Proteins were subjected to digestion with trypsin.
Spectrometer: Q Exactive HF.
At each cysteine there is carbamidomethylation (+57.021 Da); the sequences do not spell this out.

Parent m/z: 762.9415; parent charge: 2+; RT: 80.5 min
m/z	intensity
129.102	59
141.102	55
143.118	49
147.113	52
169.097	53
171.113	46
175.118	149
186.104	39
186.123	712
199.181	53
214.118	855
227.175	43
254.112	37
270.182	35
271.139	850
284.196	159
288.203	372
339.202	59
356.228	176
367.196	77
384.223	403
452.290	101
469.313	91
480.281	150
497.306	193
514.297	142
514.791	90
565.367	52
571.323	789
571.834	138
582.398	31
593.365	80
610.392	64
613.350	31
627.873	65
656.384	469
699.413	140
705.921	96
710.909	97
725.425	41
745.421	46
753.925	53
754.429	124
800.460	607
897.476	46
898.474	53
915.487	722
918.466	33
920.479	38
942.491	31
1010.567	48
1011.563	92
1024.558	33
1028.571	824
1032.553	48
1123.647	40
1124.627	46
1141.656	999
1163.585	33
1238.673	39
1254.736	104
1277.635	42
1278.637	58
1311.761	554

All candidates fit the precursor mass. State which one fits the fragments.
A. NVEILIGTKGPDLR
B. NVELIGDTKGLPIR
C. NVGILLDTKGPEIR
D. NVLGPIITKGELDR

(C)

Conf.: confident, 99%
Fragment assignments: 175.118: y1; 288.203: y2; 514.297: y4; 571.323: y5; 699.413: y6; 800.460: y7; 915.487: y8; 1028.571: y9; 514.791: y9(2+); 1141.656: y10; 1254.736: y11; 627.873: y11(2+); 1311.761: y12; 656.384: y12(2+); 705.921: y13(2+); 214.118: b2; 271.139: b3; 384.223: b4; 497.306: b5; 610.392: b6; 897.476: y8-H2O; 1010.567: y9-H2O; 1123.647: y10-H2O; 1124.627: y10-NH3; 254.112: b3-NH3; 367.196: b4-NH3; 480.281: b5-NH3; 593.365: b6-NH3; 186.123: a2; 356.228: a4; 469.313: a5; 582.398: a6; 754.429: precursor-NH3(2+); 143.118: int GI-CO; 171.113: int GI; 199.181: int IL-CO; 227.175: int IL; 270.182: int VGI; 284.196: int GIL; 898.474: y8-H2O+i